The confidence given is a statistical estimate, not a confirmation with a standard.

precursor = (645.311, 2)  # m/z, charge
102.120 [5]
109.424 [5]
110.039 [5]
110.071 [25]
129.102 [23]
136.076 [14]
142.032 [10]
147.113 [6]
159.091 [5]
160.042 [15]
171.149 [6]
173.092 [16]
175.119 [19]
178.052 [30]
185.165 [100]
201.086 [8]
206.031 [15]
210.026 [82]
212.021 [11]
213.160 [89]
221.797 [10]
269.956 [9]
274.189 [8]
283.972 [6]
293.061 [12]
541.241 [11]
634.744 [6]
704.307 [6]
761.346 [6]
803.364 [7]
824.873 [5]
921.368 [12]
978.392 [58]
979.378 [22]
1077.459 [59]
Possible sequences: {"IVVGC(cam)DNEEVR": "99%"}
Modifications: carbamidomethylation on C5
Calculated mass: 1288.6082 Da
Neutral mass: 1288.607 Da
Annotated peaks: 175.12 = y1 +R, 274.19 = y2 +V, 761.35 = y6, 921.37 = y7 +C(cam), 978.39 = y8 +G, 1077.46 = y9 +V, 213.16 = b2 +IV, 185.17 = a2

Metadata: The peptides come from proteins digested with trypsin. Instrument of acquisition: Orbitrap Fusion. These are deconvoluted peaks, so an ion of higher charge, the precursor included, can appear at its 1+ m/z.